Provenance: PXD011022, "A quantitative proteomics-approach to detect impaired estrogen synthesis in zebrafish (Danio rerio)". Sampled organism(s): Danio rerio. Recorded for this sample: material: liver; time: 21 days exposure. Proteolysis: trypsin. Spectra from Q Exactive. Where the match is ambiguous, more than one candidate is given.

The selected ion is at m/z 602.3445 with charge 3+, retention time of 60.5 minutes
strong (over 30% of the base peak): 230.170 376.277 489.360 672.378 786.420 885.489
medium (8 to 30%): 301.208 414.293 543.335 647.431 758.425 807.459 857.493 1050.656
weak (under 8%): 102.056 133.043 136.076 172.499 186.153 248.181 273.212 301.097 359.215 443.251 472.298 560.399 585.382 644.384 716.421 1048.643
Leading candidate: (tmt)-AIEENVIC(cam)SALK(tmt) (confidence 99%)
Mods: a TMT 6/10/11-plex tag on the N-terminus, carbamidomethylation on C8 and a TMT 6/10/11-plex tag on K12; Formula: C73[13C]8H139N17[15N]2O24S; Precursor mass error: -3.0 ppm; Cleavages seen: 11 of 11; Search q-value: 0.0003; Stretches of unproven order: none
Peak annotations: 786.42: b5, 376.28: y1, 672.38: b4, 230.17: cleaved tag, 489.36: y2, 885.49: b6, 647.43: y4, 543.34: b3, 414.29: b2, 758.43: a5, 807.46: y5, 301.21: b1, 857.49: a6, 560.40: y3, 102.06: immonium E, 644.38: a4, 273.21: a1, 133.04: immonium C(cam)